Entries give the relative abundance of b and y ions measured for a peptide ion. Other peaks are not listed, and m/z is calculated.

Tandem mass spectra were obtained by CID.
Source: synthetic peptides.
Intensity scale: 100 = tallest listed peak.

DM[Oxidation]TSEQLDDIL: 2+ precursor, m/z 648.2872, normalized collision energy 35
245.186 (4.8) "y2"
263.070 (3.3) "b2"
360.213 (6.9) "y3"
364.117 (3.8) "b3"
451.149 (5.5) "b4"
475.240 (18.6) "y4"
580.192 (20.9) "b5"
588.324 (31.1) "y5"
708.250 (29.8) "b6"
716.383 (25.8) "y6"
821.335 (41.3) "b7"
845.425 (7.9) "y7"
932.457 (4.1) "y8"
936.362 (22.7) "b8"
1033.505 (5.2) "y9"
1051.388 (100.0) "b9"
1164.473 (29.6) "b10"
1180.540 (0.2) "y10"

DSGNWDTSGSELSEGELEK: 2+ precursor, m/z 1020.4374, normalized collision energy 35
374.131 (5.0) "b4"
389.239 (13.3) "y3"
517.256 (0.5) "y9^2+"
518.282 (4.5) "y4"
560.210 (26.6) "b5"
575.304 (37.6) "y5"
589.283 (0.8) "y11^2+"
632.799 (0.6) "y12^2+"
675.237 (14.7) "b6"
683.323 (0.6) "y13^2+"
704.346 (29.7) "y6"
776.285 (17.9) "b7"
791.378 (100.0) "y7"
833.876 (10.6) "y15^2+"
863.317 (17.5) "b8"
890.897 (3.4) "y16^2+"
904.462 (52.8) "y8"
919.408 (24.1) "y17^2+"
920.338 (11.7) "b9"
1007.370 (7.2) "b10"
1033.505 (30.8) "y9"
1120.537 (30.3) "y10"
1136.413 (12.4) "b11"
1177.558 (78.4) "y11"
1249.497 (33.3) "b12"
1264.590 (77.3) "y12"
1336.529 (10.5) "b13"
1365.638 (61.9) "y13"
1465.571 (13.7) "b14"
1480.665 (76.4) "y14"
1522.593 (2.9) "b15"
1651.635 (11.8) "b16"
1666.744 (16.4) "y15"
1764.719 (6.7) "b17"
1780.787 (0.4) "y16"
1837.809 (0.4) "y17"
1893.762 (13.0) "b18"

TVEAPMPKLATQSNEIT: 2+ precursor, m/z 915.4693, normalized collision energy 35
330.166 (1.8) "b3"
362.192 (0.4) "y3"
401.203 (5.1) "b4"
476.235 (0.7) "y4"
484.268 (0.2) "b9^2+"
498.256 (0.7) "b5"
563.267 (2.6) "y5"
570.310 (0.5) "b11^2+"
601.325 (1.7) "y11^2+"
629.296 (9.5) "b6"
634.339 (0.5) "b12^2+"
666.845 (0.3) "y12^2+"
691.326 (6.6) "y6"
715.371 (15.6) "y13^2+"
726.349 (4.0) "b7"
734.877 (2.3) "b14^2+"
750.890 (18.7) "y14^2+"
792.373 (7.7) "y7"
799.398 (76.1) "b15^2+"
815.411 (10.3) "y15^2+"
854.444 (2.3) "b8"
855.940 (100.0) "b16^2+"
863.411 (2.6) "y8"
967.528 (6.4) "b9"
976.495 (1.0) "y9"
1038.565 (14.1) "b10"
1104.589 (0.6) "y10"
1139.613 (6.6) "b11"
1201.642 (17.8) "y11"
1267.672 (15.1) "b12"
1332.683 (1.1) "y12"
1354.703 (4.2) "b13"
1429.736 (16.1) "y13"
1468.746 (3.2) "b14"
1500.773 (2.1) "y14"
1597.789 (2.5) "b15"
1629.815 (0.5) "y15"
1710.873 (0.1) "b16"
1728.884 (0.1) "y16"

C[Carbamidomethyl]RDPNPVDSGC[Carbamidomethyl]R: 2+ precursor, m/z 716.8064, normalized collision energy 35
317.139 (6.6) "b2"
335.150 (5.1) "y2"
347.153 (0.3) "y6^2+"
392.171 (1.1) "y3"
420.195 (0.9) "b7^2+"
432.166 (50.2) "b3"
477.709 (0.6) "b8^2+"
479.203 (100.0) "y4"
501.227 (2.2) "y9^2+"
521.225 (0.4) "b9^2+"
529.219 (2.2) "b4"
549.735 (0.8) "b10^2+"
594.230 (6.0) "y5"
643.262 (9.7) "b5"
693.298 (4.7) "y6"
790.351 (10.3) "y7"
839.383 (7.3) "b7"
904.394 (4.5) "y8"
954.410 (98.5) "b8"
1001.447 (77.4) "y9"
1041.442 (1.2) "b9"
1098.463 (5.3) "b10"
1116.474 (5.6) "y10"
1258.494 (7.1) "b11"

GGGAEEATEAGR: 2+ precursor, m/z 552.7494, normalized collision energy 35
172.072 (6.1) "b3"
175.119 (11.7) "y1"
232.140 (25.0) "y2"
243.109 (19.8) "b4"
303.178 (47.8) "y3"
367.177 (1.2) "y7^2+"
372.151 (29.3) "b5"
431.699 (11.4) "y8^2+"
432.220 (53.2) "y4"
467.217 (15.6) "y9^2+"
495.728 (18.0) "y10^2+"
501.194 (41.5) "b6"
524.239 (10.8) "y11^2+"
533.268 (100.0) "y5"
572.231 (25.7) "b7"
604.305 (91.9) "y6"
673.279 (24.6) "b8"
733.348 (92.7) "y7"
802.321 (27.1) "b9"
862.390 (57.8) "y8"
873.358 (19.4) "b10"
930.380 (8.3) "b11"
933.427 (7.6) "y9"
990.449 (0.5) "y10"
1047.470 (0.3) "y11"

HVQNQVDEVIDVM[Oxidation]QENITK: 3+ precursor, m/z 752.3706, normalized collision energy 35
237.135 (0.4) "b2"
238.147 (0.5) "y4^2+"
240.122 (1.5) "b4^2+"
248.160 (8.8) "y2"
302.669 (1.2) "y5^2+"
304.151 (0.3) "b5^2+"
361.245 (3.9) "y3"
365.193 (0.3) "b3"
411.199 (2.6) "b7^2+"
440.216 (2.2) "y7^2+"
475.287 (16.8) "y4"
475.720 (16.8) "b8^2+"
479.236 (0.5) "b4"
489.750 (6.4) "y8^2+"
525.254 (20.6) "b9^2+"
581.796 (12.4) "b10^2+"
604.330 (15.9) "y5"
607.295 (3.9) "b5"
639.310 (9.7) "b11^2+"
653.340 (5.5) "y11^2+"
688.844 (21.6) "b12^2+"
706.363 (8.1) "b6"
717.861 (3.9) "y12^2+"
732.389 (12.2) "y6"
762.362 (9.7) "b13^2+"
775.374 (3.6) "y13^2+"
821.390 (3.5) "b7"
824.909 (3.3) "y14^2+"
826.391 (10.7) "b14^2+"
879.424 (18.2) "y7"
890.912 (18.5) "b15^2+"
950.433 (8.1) "b8"
978.492 (5.6) "y8"
1004.476 (100.0) "b17^2+"
1049.501 (17.2) "b9"
1055.000 (19.5) "b18^2+"
1059.523 (2.4) "y18^2+"
1093.519 (19.3) "y9"
1162.585 (10.4) "b10"
1206.604 (5.3) "y10"
1277.612 (2.1) "b11"
1376.680 (3.6) "b12"
1780.817 (0.2) "b15"

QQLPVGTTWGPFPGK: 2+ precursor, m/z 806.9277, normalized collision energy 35
257.124 (5.7) "b2"
301.187 (24.9) "y3"
370.208 (17.8) "b3"
445.232 (0.6) "y8^2+"
448.255 (0.8) "y4"
467.261 (0.7) "b4"
495.756 (0.1) "y9^2+"
524.267 (0.7) "y10^2+"
545.308 (8.0) "y5"
566.330 (1.7) "b5"
602.330 (30.7) "y6"
622.327 (100.0) "y12^2+"
678.869 (22.5) "y13^2+"
724.399 (2.0) "b7"
788.409 (29.0) "y7"
825.446 (1.2) "b8"
889.457 (22.9) "y8"
990.504 (9.0) "y9"
1011.526 (5.3) "b9"
1047.526 (63.2) "y10"
1068.547 (2.6) "b10"
1146.594 (3.7) "y11"
1165.600 (0.2) "b11"
1243.647 (89.0) "y12"
1312.668 (8.3) "b12"
1356.731 (15.6) "y13"
1409.721 (0.9) "b13"
1466.743 (2.0) "b14"
1484.790 (0.3) "y14"

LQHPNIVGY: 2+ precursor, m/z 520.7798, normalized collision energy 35
182.081 (21.2) "y1"
239.103 (53.8) "y2"
242.150 (1.4) "b2"
295.656 (0.2) "b5^2+"
338.171 (16.9) "y3"
352.198 (1.3) "b6^2+"
379.209 (14.2) "b3"
400.208 (0.1) "y7^2+"
401.732 (11.8) "b7^2+"
430.243 (10.3) "b8^2+"
451.255 (1.1) "y4"
464.238 (0.2) "y8^2+"
476.262 (0.2) "b4"
565.298 (0.3) "y5"
590.305 (2.3) "b5"
662.351 (12.6) "y6"
703.389 (32.5) "b6"
799.410 (2.1) "y7"
802.457 (100.0) "b7"
859.478 (26.8) "b8"
927.468 (0.2) "y8"

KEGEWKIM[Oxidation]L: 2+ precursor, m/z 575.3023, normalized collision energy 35
258.145 (8.5) "b2"
279.137 (27.0) "y2"
315.166 (20.7) "b3"
379.695 (1.2) "b6^2+"
392.221 (12.0) "y3"
418.223 (2.0) "y6^2+"
436.237 (13.4) "b7^2+"
444.209 (99.9) "b4"
509.755 (100.0) "b8^2+"
511.255 (14.4) "y8^2+"
520.316 (26.6) "y4"
630.288 (17.2) "b5"
706.396 (43.3) "y5"
758.383 (29.7) "b6"
835.438 (3.7) "y6"
871.467 (33.0) "b7"
892.460 (57.7) "y7"
1018.503 (2.6) "b8"
1021.502 (67.0) "y8"

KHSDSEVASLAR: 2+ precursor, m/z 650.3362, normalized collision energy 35
246.156 (0.2) "y2"
266.161 (1.8) "b2"
308.692 (0.1) "y6^2+"
353.193 (0.4) "b3"
359.240 (0.3) "y3"
373.214 (0.2) "y7^2+"
392.185 (0.1) "b7^2+"
427.704 (0.1) "b8^2+"
446.272 (1.3) "y4"
468.220 (2.4) "b4"
471.220 (0.3) "b9^2+"
474.243 (0.2) "y9^2+"
517.309 (1.9) "y5"
527.762 (0.2) "b10^2+"
555.252 (0.4) "b5"
563.280 (0.2) "b11^2+"
586.289 (100.0) "y11^2+"
616.378 (2.3) "y6"
684.295 (0.9) "b6"
745.420 (0.7) "y7"
783.363 (0.9) "b7"
832.452 (7.0) "y8"
854.400 (0.9) "b8"
941.432 (0.3) "b9"
947.479 (5.2) "y9"
1034.511 (18.3) "y10"
1054.516 (0.4) "b10"
1125.553 (1.5) "b11"
1171.570 (2.3) "y11"

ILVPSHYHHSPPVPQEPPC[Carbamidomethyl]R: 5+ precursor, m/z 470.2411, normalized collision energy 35
168.078 (0.1) "y2^2+"
175.119 (1.4) "y1"
216.605 (1.5) "y3^2+"
227.175 (7.2) "b2"
265.131 (53.1) "y4^2+"
324.197 (0.7) "b6^2+"
326.244 (1.9) "b3"
329.652 (1.6) "y5^2+"
335.150 (1.1) "y2"
362.194 (0.4) "b9^3+"
391.205 (5.0) "b10^3+"
393.682 (0.6) "y6^2+"
405.729 (0.8) "b7^2+"
423.297 (26.8) "b4"
423.556 (26.8) "b11^3+"
432.202 (14.0) "y3"
442.208 (4.0) "y7^2+"
455.907 (100.0) "b12^3+"
467.563 (0.1) "y12^3+"
474.259 (0.2) "b8^2+"
488.930 (50.5) "b13^3+"
510.329 (0.1) "b5"
513.249 (0.7) "y13^3+"
521.281 (3.8) "b14^3+"
529.255 (49.8) "y4"
540.269 (0.3) "y9^2+"
542.788 (1.5) "b9^2+"
563.967 (29.8) "b15^3+"
567.604 (0.4) "y14^3+"
586.304 (1.2) "b10^2+"
588.795 (8.4) "y10^2+"
632.311 (0.4) "y11^2+"
634.830 (1.0) "b11^2+"
639.332 (4.4) "b17^3+"
642.301 (0.6) "y16^3+"
647.388 (0.3) "b6"
658.298 (9.0) "y5"
671.683 (0.3) "b18^3+"
674.651 (0.6) "y17^3+"
683.357 (2.6) "b12^2+"
732.891 (42.5) "b13^2+"
745.369 (0.2) "y19^3+"
769.370 (0.1) "y13^2+"
781.417 (1.0) "b14^2+"
786.356 (0.1) "y6"
810.451 (0.1) "b7"
845.447 (3.7) "b15^2+"
883.409 (0.1) "y7"
909.968 (0.3) "b16^2+"
947.510 (0.1) "b8"
962.947 (0.1) "y16^2+"
1171.601 (0.1) "b10"